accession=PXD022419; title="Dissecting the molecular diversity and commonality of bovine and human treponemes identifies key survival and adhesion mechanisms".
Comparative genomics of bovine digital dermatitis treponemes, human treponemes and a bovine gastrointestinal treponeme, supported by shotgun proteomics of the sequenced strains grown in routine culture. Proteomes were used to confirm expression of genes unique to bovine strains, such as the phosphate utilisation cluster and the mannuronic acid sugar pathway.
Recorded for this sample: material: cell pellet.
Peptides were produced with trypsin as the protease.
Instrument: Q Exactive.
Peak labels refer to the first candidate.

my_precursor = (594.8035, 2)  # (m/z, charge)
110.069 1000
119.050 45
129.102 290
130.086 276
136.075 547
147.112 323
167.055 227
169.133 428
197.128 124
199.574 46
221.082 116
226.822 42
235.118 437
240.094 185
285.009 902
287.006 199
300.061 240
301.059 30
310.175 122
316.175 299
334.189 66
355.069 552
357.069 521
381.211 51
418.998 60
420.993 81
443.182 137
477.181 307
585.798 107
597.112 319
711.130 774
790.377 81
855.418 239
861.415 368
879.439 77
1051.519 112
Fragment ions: y1 +K (147.112), y2 +Y (310.175), y3 +A (381.211), y9 (855.418), b2 +HP (235.118), b3 +V (334.189), b10 (879.439), y1-H2O (129.102), y1-NH3 (130.086), b3-H2O (316.175), b9-H2O (790.377), b10-H2O (861.415), prec-H2O²⁺ (585.798), int. PV-CO (169.133), int. PV (197.128), H immonium (110.069), Y immonium (136.075)
Candidate: HPVSTGSAAAYK
Chance of being right: 90%
Could also be: none in contention
Formula: C52H81N15O17 | Theoretical neutral mass: 1187.5935 Da | Precursor error: -0.9 ppm | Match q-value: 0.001 | Source protein: RNA helicase (HMPREF9195_00516, A0AA87NNH3) | Observed mass: 1187.592 Da | Order not shown by the fragments: H1-P2, S4-A9